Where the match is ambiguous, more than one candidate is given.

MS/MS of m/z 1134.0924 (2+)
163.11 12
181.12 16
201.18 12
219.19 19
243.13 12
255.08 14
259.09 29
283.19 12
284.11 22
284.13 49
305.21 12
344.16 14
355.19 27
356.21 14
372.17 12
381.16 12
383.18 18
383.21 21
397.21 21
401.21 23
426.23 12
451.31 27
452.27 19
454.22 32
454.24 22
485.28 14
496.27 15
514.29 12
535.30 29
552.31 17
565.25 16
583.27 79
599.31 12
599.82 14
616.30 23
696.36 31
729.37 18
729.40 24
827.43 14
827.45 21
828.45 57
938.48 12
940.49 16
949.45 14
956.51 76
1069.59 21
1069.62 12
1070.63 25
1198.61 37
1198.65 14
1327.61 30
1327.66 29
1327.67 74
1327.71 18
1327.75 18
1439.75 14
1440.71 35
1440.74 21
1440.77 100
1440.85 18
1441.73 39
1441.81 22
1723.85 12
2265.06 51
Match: (+304.21)-FYNVQIEELPAN(+0.98)VAELL, probability 75%
Peak identities: 305.21 -> intact tag, 356.21 -> y3-H2O, 452.27 -> b1, 583.27 -> int PAN(+0.98)VAE, 729.37 -> b3, 827.45 -> y8, 828.45 -> b4, 938.48 -> b5-H2O, 956.51 -> b5, 1069.59 -> b6, 1198.61 -> y11, 1198.65 -> b7, 1327.67 -> b8, 1439.75 -> y13, 1440.74 -> y13 13C, 1440.77 -> b9, 1723.85 -> b12

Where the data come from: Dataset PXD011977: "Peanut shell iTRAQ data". organism=Arachis hypogaea. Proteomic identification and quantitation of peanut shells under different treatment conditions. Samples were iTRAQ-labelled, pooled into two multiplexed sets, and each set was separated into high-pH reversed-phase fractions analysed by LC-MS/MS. Recorded for this sample: run type: fraction series; material: shell; extract: high-pH reversed-phase peptide fraction; itraq channels: mixed treatment conditions. The peptides result from digestion with trypsin. What were the spectra measured on? TripleTOF 5600.